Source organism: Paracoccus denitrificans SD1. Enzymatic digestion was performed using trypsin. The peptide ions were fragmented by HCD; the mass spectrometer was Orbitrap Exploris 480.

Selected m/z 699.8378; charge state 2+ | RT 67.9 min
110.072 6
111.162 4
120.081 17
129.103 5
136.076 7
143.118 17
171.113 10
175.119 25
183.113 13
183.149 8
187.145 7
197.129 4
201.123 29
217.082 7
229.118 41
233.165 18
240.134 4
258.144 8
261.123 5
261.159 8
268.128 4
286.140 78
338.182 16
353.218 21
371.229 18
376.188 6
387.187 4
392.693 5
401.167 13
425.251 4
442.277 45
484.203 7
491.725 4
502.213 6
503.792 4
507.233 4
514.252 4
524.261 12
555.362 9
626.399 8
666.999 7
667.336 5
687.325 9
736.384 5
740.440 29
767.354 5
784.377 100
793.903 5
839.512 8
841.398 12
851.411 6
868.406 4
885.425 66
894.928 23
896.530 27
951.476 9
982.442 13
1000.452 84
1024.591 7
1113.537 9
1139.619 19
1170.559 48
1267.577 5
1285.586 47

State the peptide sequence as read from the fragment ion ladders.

The precursor m/z of 699.8378 at charge 2+ translates to a neutral mass of 1397.661 Da.

Reading the y ions from the C-terminus, with water plus a proton (19.018) as the start:
y1 175.119: +156.101 = R
y2 338.182: +163.063 = Y
y3 524.261: +186.079 = W
y4 687.325: +163.064 = Y
y5 784.377: +97.052 = P
y6 885.425: +101.048 = T
y7 1000.452: +115.027 = D
y8 1113.537: +113.085 = L/I
y9 1170.559: +57.022 = G
y10 1285.586: +115.027 = tentatively D
Taking the last y ion from MH+ leaves 113.08 = L/I

The b ions, taken from the N-terminus, build up from a proton (1.007):
b2 229.118: +228.111 = a gap that fits D + L/I, or E + V, or M + P (order open)
b3 286.140: +57.022 = G
b5 514.252: +228.112 = a gap that fits D + L/I, or E + V, or M + P (order open)

Putting the steps together: L[115.027]GLDTPYWYR. This is not a full sequence. I and L are not distinguished.

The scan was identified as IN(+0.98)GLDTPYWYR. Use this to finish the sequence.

N(+0.98) weighs 115.027, for the gap of 115.027.
Its calculated mass is 1397.662 Da, and the precursor gives 1397.661.

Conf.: confident
Fragment ions:
immonium Y 136.08
internal GL-CO 143.12
internal GL 171.11
y1 175.12
a2 201.12
internal DT 217.08
b2 229.12
a3 258.14
internal PY 261.12
b3-H2O 268.13
b3 286.14
y2 338.18
internal GLDT 387.19
y5(2+) 392.69
internal N(+0.98)GLD 401.17
y7-H2O(2+) 491.73
y3-NH3 507.23
b5 514.25
y3 524.26
y4 687.33
y5-NH3 767.35
y5 784.38
y6-NH3 868.41
y6 885.43
y7-H2O 982.44
y7 1000.45
y8 1113.54
y9 1170.56
y10-H2O 1267.58
y10 1285.59